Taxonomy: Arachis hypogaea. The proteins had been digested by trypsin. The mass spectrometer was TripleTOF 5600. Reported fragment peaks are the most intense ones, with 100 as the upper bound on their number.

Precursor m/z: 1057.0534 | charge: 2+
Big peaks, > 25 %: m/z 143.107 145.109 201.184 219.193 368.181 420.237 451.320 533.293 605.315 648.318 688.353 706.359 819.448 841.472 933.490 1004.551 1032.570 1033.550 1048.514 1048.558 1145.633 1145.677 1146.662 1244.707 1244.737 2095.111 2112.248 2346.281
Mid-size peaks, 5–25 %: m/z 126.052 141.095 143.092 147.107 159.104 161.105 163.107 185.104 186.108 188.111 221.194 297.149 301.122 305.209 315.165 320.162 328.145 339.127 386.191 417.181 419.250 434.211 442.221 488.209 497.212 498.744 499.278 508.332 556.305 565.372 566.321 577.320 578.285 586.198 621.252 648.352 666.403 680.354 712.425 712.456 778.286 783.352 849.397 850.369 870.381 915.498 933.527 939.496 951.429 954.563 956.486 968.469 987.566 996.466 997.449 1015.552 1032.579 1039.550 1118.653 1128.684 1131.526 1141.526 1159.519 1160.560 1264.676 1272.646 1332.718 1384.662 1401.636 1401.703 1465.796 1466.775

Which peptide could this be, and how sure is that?
[iTRAQ8plex]-NNDSNFYIEFGGK[iTRAQ8plex]
Probability: 0.90

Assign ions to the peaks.
305.209	intact tag
419.250	b1
451.320	y1
508.332	y2
533.293	b2
565.372	y3
648.318	b3
712.425	y4
841.472	y5
849.397	b5
954.563	y6
968.469	a6
996.466	b6
1048.514	precursor-NH3^2
1131.526	a7
1141.526	b7-H2O
1159.519	b7
1264.676	y8
1401.636	b9